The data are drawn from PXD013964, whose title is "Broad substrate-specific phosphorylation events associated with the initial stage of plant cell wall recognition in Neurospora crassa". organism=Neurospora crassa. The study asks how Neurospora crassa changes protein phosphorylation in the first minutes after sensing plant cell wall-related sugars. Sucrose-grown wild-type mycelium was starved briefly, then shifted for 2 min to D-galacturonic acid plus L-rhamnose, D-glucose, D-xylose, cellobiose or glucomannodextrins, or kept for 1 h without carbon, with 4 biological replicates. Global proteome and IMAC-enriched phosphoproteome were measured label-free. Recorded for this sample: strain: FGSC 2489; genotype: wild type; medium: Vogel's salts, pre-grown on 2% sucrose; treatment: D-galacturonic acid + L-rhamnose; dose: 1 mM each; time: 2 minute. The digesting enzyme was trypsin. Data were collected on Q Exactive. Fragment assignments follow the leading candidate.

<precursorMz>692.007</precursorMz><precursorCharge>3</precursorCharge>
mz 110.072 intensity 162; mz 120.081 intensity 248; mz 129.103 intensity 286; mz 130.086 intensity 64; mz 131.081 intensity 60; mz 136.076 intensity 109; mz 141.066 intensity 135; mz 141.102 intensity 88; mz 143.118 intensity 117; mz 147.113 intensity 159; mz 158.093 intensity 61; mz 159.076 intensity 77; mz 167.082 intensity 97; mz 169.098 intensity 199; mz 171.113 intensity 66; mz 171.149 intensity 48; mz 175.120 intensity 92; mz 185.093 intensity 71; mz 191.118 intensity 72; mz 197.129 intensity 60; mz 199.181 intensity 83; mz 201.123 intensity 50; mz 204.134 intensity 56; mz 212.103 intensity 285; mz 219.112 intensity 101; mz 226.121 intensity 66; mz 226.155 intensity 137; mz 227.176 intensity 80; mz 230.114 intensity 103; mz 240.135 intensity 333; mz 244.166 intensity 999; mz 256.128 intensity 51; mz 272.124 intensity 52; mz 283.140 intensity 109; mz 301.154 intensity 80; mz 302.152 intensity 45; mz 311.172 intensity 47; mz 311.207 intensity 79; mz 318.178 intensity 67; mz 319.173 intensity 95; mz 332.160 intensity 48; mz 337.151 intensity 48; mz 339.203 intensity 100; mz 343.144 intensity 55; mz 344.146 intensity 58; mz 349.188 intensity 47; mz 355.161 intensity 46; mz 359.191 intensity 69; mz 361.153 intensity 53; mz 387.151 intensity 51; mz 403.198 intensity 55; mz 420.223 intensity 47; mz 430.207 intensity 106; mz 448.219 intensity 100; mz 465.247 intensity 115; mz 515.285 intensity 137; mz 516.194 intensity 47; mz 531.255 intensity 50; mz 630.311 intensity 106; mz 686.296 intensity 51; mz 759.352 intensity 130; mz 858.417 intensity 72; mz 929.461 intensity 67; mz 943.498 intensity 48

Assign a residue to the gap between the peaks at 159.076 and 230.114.
The peaks are 71.038 apart, matching alanine (A) with residue mass 71.037.

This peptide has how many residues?
The peptide has 23 residues.

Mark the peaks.
Imm-F = 120.081 | y1-H2O = 129.103 | y1-NH3 = 130.086 | a2 = 131.081 | b2-H2O = 141.066 | int. AP-CO = 141.102 | int. AV-CO = 143.118 | y1 = 147.113 | b2 = 159.076 | int. AP = 169.098 | int. AV = 171.113 | int. AF-CO = 191.118 | b3-H2O = 212.103 | int. AF = 219.112 | y2-H2O = 226.155 | b3 = 230.114 | int. APA = 240.135 | y2 = 244.166 | int. DGV = 272.124 | int. APAA = 311.172 | int. PAAV = 339.203 | int. VED = 344.146 | y3 = 359.191 | int. DGVD = 387.151 | a5 = 420.223 | b5-H2O = 430.207 | b5 = 448.219 | y5 = 515.285 | y6 = 630.311 | y7 = 759.352 | y8 = 858.417 | y9 = 929.461

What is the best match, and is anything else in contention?
GTAFAPAAVGSGSAAVEDGVDPK
Estimated confidence: confident, 99%